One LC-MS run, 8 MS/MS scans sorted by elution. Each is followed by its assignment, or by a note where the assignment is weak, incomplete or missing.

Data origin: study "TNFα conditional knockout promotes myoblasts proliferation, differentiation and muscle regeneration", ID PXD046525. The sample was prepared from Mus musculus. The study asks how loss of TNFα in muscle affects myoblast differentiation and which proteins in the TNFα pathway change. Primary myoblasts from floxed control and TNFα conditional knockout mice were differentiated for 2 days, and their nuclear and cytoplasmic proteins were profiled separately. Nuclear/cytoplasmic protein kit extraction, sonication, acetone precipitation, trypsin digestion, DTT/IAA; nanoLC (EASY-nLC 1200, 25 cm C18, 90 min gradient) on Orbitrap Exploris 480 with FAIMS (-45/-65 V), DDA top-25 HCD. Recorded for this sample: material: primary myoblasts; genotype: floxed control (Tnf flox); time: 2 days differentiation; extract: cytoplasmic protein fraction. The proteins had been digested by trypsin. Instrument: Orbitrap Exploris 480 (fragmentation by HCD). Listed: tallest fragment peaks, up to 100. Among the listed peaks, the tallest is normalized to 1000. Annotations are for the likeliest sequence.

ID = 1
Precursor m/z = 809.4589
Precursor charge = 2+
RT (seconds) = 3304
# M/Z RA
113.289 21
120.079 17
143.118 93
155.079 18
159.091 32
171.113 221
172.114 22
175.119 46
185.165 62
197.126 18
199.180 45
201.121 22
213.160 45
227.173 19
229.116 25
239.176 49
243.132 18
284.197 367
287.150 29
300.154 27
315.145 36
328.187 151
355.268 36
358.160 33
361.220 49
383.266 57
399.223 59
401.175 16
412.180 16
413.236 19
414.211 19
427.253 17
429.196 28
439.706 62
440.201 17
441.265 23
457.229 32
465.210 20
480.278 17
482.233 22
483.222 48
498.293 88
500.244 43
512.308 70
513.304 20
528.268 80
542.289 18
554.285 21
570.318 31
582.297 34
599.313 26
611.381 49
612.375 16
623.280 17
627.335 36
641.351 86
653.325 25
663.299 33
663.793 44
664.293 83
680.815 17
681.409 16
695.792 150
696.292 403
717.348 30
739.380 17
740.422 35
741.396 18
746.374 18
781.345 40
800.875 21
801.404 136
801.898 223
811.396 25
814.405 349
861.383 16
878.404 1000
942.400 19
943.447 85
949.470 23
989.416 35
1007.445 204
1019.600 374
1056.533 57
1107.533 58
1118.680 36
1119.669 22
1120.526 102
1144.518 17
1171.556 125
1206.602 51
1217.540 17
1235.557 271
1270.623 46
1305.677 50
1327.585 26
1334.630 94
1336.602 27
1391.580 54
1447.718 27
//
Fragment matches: 175.119 [y1], 681.409 [y7], 1019.600 [y11], 1118.680 [y12], 500.244 [b6], 599.313 [b7], 412.180 [b5-NH3], 482.233 [b6-H2O], 483.222 [b6-NH3], 582.297 [b7-NH3]
Sequence: VSAGNAVPAAVGAIPAPR (confidence 0.60); something else (confidence 0.40)
Apparently also in the isolation window: AVLVDLEPGTM[+15.9949]DSVR [z=2] - 171.113 [b2], 284.197 [b3], 361.220 [y3], 383.266 [b4], 498.293 [b5], 611.381 [b6], 623.280 [y5], 740.422 [b7], 878.404 [y8], 1007.445 [y9], 1120.526 [y10], 1235.557 [y11], 1334.630 [y12], 1447.718 [y13]

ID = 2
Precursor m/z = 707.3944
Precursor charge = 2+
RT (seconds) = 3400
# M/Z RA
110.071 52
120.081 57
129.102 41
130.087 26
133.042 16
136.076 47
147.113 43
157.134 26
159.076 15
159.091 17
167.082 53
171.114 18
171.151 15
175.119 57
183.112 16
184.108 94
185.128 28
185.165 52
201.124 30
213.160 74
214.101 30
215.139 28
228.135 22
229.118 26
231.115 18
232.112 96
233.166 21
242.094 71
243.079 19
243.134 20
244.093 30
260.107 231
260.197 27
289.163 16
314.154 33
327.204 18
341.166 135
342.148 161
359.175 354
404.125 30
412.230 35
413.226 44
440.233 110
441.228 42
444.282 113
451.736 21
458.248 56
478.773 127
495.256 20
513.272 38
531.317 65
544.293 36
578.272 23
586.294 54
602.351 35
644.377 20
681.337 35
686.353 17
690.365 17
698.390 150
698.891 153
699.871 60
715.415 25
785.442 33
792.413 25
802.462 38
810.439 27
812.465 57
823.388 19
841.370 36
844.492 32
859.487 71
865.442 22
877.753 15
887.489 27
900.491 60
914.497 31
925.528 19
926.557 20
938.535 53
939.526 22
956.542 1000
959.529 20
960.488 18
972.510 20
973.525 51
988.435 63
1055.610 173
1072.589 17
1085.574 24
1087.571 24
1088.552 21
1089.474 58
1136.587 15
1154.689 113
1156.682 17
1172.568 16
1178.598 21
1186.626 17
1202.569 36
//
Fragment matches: 147.113 [y1], 260.197 [y2], 444.282 [y4], 531.317 [y5], 602.351 [y6], 802.462 [y8], 859.487 [y9], 956.542 [y10], 478.773 [y10^2], 1055.610 [y11], 1154.689 [y12], 260.107 [b2], 359.175 [b3], 458.248 [b4], 129.102 [y1-H2O], 130.087 [y1-NH3], 785.442 [y8-NH3], 938.535 [y10-H2O], 242.094 [b2-H2O], 243.079 [b2-NH3], 341.166 [b3-H2O], 342.148 [b3-NH3], 440.233 [b4-H2O], 681.337 [b7-H2O], 1136.587 [b12-H2O], 232.112 [a2], 698.390 [p-H2O^2], 157.134 [internal LA-CO], 159.076 [internal AS], 183.112 [internal SL-H2O], 185.128 [internal LA], 201.124 [internal SL], 231.115 [internal MV], 698.891 [p-H2O^2+i]
Sequence: QMVVPGSLASPSLK (confidence 0.99)
Modifications: none
Cleavages seen: 10 of 13
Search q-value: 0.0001
Apparently also in the isolation window: AGVTC[+57.0215]IILPAENR [z=2] - 175.119 [y1], 228.135 [b3], 289.163 [y2], 586.294 [y5], 812.465 [y7], 1085.574 [y9], 1186.626 [y10]

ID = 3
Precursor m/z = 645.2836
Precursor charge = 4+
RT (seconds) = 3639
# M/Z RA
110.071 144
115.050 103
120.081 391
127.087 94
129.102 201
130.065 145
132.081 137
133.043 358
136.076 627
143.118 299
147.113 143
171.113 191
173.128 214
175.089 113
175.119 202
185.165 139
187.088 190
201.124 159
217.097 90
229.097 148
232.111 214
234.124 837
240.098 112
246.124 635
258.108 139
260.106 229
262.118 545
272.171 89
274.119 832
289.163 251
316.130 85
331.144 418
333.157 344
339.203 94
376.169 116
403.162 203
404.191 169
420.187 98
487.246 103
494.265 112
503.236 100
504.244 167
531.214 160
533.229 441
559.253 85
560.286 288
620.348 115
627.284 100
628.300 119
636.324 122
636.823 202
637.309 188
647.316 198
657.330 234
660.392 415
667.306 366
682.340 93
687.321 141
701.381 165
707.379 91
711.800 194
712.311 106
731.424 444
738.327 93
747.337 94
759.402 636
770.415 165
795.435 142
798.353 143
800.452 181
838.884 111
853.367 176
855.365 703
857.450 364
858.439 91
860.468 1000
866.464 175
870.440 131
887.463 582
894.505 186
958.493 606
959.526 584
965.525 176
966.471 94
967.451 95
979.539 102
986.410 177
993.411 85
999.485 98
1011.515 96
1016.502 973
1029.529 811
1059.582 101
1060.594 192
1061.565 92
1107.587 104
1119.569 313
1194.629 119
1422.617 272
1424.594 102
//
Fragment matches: 147.113 [y1], 504.244 [y4], 667.306 [y5], 798.353 [y6], 855.365 [y7], 986.410 [y8], 201.124 [b2], 1422.617 [b13], 711.800 [b13^2], 129.102 [y1-H2O], 187.088 [y3-NH3^2], 853.367 [b16-H2O^2], 173.128 [a2], 110.071 [imm H], 120.081 [imm F], 136.076 [imm Y]
Sequence: VTYMVHDFEEGGGVAMGMYNQDK (confidence 0.90)
Modifications: none
Cleavages seen: 8 of 22
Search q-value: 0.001
Apparently also in the isolation window: SWEQLLEDNR [z=2] - 175.119 [y1], 274.119 [b2], 289.163 [y2], 403.162 [b3], 404.191 [y3], 533.229 [y4], 759.402 [y6], 887.463 [y7], 1016.502 [y8]

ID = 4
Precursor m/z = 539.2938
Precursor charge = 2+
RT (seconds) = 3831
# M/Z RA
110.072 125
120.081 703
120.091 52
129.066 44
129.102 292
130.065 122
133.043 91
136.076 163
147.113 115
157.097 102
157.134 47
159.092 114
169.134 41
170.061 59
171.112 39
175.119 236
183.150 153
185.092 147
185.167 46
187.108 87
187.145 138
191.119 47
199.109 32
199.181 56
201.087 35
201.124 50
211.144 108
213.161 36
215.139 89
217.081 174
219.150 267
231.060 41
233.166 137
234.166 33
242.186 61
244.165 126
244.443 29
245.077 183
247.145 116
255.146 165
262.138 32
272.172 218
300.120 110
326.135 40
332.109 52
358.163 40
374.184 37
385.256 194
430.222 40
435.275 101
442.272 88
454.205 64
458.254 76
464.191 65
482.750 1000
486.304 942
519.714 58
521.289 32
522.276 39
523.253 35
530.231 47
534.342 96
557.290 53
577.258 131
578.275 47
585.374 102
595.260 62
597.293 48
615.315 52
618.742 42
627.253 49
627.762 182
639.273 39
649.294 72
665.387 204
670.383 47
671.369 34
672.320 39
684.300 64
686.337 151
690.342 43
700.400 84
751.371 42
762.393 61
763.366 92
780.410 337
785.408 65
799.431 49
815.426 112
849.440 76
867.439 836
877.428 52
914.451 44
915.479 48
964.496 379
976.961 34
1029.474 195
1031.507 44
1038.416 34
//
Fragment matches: 175.119 [y1], 435.275 [y3], 534.342 [y4], 665.387 [y5], 780.410 [y6], 867.439 [y7], 964.496 [y8], 482.750 [y8^2], 211.144 [b2], 762.393 [y6-H2O], 849.440 [y7-H2O], 183.150 [a2], 300.120 [internal PSD], 530.231 [internal PSDMV], 120.081 [imm F]
Sequence: IPSDMVFLR (confidence 0.99)
Modifications: none
Cleavages seen: 7 of 8
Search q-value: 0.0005

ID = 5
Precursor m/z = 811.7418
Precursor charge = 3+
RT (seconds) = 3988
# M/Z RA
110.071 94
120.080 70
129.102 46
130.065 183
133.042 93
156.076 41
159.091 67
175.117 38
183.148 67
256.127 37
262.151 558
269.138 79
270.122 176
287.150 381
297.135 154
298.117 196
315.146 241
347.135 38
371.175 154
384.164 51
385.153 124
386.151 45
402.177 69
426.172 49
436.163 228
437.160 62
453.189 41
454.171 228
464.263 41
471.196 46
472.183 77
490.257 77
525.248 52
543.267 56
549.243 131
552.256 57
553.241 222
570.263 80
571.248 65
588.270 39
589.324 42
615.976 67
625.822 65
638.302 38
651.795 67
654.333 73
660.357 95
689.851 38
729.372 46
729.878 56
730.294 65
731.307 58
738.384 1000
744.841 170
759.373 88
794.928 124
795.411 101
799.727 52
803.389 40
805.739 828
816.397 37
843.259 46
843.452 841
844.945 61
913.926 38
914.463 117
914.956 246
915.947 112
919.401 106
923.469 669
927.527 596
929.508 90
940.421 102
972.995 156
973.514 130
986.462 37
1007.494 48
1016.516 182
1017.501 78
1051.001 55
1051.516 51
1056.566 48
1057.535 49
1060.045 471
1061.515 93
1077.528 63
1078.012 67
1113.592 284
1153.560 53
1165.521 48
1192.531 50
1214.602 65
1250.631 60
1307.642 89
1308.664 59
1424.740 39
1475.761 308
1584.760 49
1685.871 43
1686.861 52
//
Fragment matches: 175.117 [y1], 262.151 [y2], 490.257 [y4], 589.324 [y5], 660.357 [y6], 927.527 [y9], 464.263 [y9^2], 1056.566 [y10], 1113.592 [y11], 1250.631 [y12], 625.822 [y12^2], 654.333 [y13^2], 689.851 [y14^2], 1475.761 [y15], 738.384 [y15^2], 794.928 [y16^2], 1685.871 [y17], 843.452 [y17^2], 923.469 [y18^2], 972.995 [y19^2], 1016.516 [y20^2], 1060.045 [y21^2], 315.146 [b2], 402.177 [b3], 588.270 [b5], 729.372 [y15-H2O^2], 729.878 [y15-NH3^2], 914.463 [y18-H2O^2], 914.956 [y18-NH3^2], 1007.494 [y20-H2O^2], 1051.516 [y21-NH3^2], 297.135 [b2-H2O], 298.117 [b2-NH3], 384.164 [b3-H2O], 385.153 [b3-NH3], 471.196 [b4-H2O], 472.183 [b4-NH3], 570.263 [b5-H2O], 571.248 [b5-NH3], 730.294 [b6-H2O], 940.421 [b8-H2O], 651.795 [b12-H2O^2], 744.841 [b14-H2O^2], 913.926 [b18-H2O^2], 1077.528 [b21-H2O^2], 1078.012 [b21-NH3^2], 287.150 [a2], 805.739 [p-H2O^3], 347.135 [internal SVC[+57.0215]], 371.175 [internal C[+57.0215]PL], 549.243 [internal PAGHGE], 110.071 [imm H], 133.042 [imm C(cam)], 159.091 [imm W], 1686.861 [y17+i]
Sequence: QWSSVC[+57.0215]PLPAGHGEPGIAVLDSR (confidence 0.99)
Modifications: carbamidomethylation on C6
Cleavages seen: 18 of 22
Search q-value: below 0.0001

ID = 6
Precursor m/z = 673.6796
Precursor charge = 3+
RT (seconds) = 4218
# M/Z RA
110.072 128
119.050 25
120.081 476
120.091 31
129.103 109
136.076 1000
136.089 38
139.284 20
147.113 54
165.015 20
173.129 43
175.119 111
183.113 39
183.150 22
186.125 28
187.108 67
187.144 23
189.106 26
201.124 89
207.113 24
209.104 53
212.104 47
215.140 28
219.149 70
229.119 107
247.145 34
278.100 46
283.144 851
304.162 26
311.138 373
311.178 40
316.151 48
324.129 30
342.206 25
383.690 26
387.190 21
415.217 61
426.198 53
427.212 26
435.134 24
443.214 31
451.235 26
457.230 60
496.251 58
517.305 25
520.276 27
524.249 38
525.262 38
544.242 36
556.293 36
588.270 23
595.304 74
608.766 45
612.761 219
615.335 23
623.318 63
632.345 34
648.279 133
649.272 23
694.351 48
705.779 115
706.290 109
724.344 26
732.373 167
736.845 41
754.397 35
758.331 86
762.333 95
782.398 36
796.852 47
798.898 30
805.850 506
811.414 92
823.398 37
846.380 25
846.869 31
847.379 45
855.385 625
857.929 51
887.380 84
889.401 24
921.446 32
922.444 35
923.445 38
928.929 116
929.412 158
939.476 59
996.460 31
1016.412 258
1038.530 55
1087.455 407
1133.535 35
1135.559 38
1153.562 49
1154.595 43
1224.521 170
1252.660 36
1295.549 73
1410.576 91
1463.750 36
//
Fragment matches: 147.113 [y1], 415.217 [y3], 754.397 [y6], 811.414 [y7], 939.476 [y8], 1038.530 [y9], 1153.562 [y10], 1252.660 [y11], 1463.750 [y13], 732.373 [y13^2], 229.119 [b2], 342.206 [b3], 457.230 [b4], 556.293 [b5], 129.103 [y1-H2O], 921.446 [y8-H2O], 922.444 [y8-NH3], 1135.559 [y10-H2O], 201.124 [a2], 110.072 [imm H], 923.445 [y8-NH3+i]
Sequence: LDIDVPNVDVQGPELHMK (confidence 0.90)
Modifications: none
Cleavages seen: 12 of 17
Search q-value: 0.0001

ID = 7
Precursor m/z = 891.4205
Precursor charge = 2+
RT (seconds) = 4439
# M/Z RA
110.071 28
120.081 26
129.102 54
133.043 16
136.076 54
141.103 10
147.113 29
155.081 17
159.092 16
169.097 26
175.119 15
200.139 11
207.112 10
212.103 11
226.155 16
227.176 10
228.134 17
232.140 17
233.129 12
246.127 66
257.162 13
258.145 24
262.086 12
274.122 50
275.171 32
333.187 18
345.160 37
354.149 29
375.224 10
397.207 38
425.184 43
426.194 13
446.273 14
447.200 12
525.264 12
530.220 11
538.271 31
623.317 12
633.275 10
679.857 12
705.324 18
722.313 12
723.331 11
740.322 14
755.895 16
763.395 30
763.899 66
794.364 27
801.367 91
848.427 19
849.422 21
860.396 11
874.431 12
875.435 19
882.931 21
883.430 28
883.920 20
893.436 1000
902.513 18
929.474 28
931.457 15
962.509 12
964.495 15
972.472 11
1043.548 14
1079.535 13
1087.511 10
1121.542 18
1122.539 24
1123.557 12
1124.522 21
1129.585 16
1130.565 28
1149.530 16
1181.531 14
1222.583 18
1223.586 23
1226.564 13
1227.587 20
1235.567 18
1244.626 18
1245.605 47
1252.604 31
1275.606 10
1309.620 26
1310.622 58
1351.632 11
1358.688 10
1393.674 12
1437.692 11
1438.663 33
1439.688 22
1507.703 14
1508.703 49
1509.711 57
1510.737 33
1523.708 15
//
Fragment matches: 175.119 [y1], 232.140 [y2], 333.187 [y3], 446.273 [y4], 848.427 [y7], 1121.542 [y9], 1222.583 [y10], 1309.620 [y11], 1437.692 [y12], 1508.703 [y13], 274.122 [b2], 345.160 [b3], 133.043 [a1], 246.127 [a2], 849.422 [y7+i], 1122.539 [y9+i], 1223.586 [y10+i], 1509.711 [y13+i]
Sequence: C[+57.0215]LAQSTC[+57.0215]LC[+57.0215]ELLTGR (confidence 0.90)
Modifications: carbamidomethylation on C1, carbamidomethylation on C7 and carbamidomethylation on C9
Cleavages seen: 10 of 14
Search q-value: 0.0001

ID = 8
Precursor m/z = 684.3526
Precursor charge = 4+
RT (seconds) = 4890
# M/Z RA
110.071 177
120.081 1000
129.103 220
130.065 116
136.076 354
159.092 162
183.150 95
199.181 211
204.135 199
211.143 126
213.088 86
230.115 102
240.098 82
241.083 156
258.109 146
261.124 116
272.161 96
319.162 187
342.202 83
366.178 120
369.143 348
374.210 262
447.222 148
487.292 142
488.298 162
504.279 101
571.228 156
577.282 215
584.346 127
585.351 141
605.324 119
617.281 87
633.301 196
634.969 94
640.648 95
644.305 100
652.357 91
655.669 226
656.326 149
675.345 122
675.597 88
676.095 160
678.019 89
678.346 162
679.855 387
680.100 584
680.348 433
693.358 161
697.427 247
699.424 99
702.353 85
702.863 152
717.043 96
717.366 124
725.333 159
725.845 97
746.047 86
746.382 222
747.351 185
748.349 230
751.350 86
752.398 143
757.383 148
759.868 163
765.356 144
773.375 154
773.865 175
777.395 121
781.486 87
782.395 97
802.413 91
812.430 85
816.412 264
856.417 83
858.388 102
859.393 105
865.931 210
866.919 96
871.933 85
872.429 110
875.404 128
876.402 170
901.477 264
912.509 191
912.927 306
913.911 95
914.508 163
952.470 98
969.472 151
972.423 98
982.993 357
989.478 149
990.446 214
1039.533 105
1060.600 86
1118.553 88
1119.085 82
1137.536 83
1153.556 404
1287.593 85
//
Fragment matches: 504.279 [y4], 605.324 [y5], 856.417 [y7], 1153.556 [y10], 577.282 [y10^2], 702.353 [y12^2], 759.868 [y13^2], 816.412 [y14^2], 865.931 [y15^2], 901.477 [y16^2], 982.993 [y17^2], 655.669 [y17^3], 1039.533 [y18^2], 693.358 [y18^3], 717.043 [y19^3], 1118.553 [y20^2], 746.047 [y20^3], 258.109 [b2], 773.375 [b21^3], 751.350 [y13-NH3^2], 240.098 [b2-H2O], 241.083 [b2-NH3], 369.143 [b3-NH3], 752.398 [b7-H2O], 230.115 [a2], 679.855 [p-H2O^4], 680.100 [p-NH3^4], 272.161 [internal LSA], 366.178 [internal LDH], 110.071 [imm H], 136.076 [imm Y], 680.348 [p-NH3^4+i], 746.382 [y20^3+i]
Sequence: QEQLSAIYAVLDHLPEANHTSLER (confidence 0.99)
Modifications: none
Cleavages seen: 15 of 23
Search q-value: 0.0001